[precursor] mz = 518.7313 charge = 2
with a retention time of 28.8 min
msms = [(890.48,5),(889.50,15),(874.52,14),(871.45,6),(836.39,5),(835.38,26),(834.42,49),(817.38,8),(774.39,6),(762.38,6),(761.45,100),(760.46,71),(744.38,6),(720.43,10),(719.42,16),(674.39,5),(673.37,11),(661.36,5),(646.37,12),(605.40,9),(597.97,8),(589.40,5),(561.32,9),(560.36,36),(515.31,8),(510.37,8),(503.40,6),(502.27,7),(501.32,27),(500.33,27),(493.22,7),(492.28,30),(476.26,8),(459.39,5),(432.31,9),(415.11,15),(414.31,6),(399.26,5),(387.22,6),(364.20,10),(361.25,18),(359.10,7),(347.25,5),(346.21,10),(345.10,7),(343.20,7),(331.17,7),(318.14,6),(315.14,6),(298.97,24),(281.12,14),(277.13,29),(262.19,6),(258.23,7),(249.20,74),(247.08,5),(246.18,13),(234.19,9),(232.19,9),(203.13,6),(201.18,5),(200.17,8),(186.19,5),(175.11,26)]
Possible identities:
1. AMDNLMEGR (prob. 99%)
Error: +0.3 ppm
Matched intensity: 26%
Cleavages seen: 6 of 8
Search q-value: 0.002
Order not shown by the fragments: A1-M2, G8-R9
Annotation: 232.19 -> y2; 361.25 -> y3; 492.28 -> y4; 605.40 -> y5; 719.42 -> y6; 834.42 -> y7; 203.13 -> b2; 318.14 -> b3; 432.31 -> b4; 343.20 -> y3-H2O; 817.38 -> y7-NH3; 415.11 -> b4-NH3; 175.11 -> a2 or y1; 493.22 -> y4 iso1; 835.38 -> y7 iso1

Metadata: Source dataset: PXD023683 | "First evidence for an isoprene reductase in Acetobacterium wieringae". Recorded for this sample: organism: enrichment culture (Acetobacterium wieringae and Comamonas sp.); material: cells; medium: H2/bicarbonate minimal medium; treatment: no isoprene; time: 10 days. The peptides come from proteins digested with trypsin. Note that the data were acquired on Orbitrap Fusion Lumos with HCD fragmentation. Low-resolution MS/MS; allow 0.5 m/z on fragment masses.